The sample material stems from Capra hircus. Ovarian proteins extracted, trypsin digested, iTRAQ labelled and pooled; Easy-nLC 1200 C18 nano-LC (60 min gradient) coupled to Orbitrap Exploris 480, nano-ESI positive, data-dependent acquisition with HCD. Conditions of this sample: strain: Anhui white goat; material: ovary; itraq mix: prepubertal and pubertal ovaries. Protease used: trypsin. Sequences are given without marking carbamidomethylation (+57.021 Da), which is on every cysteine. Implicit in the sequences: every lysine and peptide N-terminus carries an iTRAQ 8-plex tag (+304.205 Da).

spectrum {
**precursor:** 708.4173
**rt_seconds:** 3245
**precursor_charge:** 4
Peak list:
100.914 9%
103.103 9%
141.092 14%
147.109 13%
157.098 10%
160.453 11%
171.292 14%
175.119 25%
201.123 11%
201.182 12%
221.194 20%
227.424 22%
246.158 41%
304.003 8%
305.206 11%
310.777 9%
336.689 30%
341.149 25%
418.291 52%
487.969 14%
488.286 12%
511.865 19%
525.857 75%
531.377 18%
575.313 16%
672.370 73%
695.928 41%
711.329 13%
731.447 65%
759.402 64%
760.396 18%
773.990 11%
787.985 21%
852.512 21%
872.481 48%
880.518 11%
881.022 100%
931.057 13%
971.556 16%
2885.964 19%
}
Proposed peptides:
  LLSKPQDALEGVVLSPSLEAR (confidence 0.99)
Mods: only the fixed ones
Formula: C112[13C]14H216N32[15N]2O38
Theoretical neutral mass: 2829.6425 Da
Mass error: -0.9 ppm
Matched intensity: 71%
Backbone bonds with an ion: 16 of 20
Precursor neutral mass: 2829.640 Da
Stretches of unproven order: S3-K4, P5-D7, L18-E19
Annotated peaks: b11²⁺ (881.022); b4²⁺ (525.857); y6 (672.370); b8²⁺ (731.447); y7 (759.402); b1 (418.291); y8 (872.481); y2 (246.158); b7²⁺ (695.928); y6²⁺ (336.689); y1 (175.119); b9²⁺ (787.985); b10²⁺ (852.512); b2 (531.377); y5 (575.313); y9 (971.556); y4 (488.286); int LS (201.123); int GV (157.098)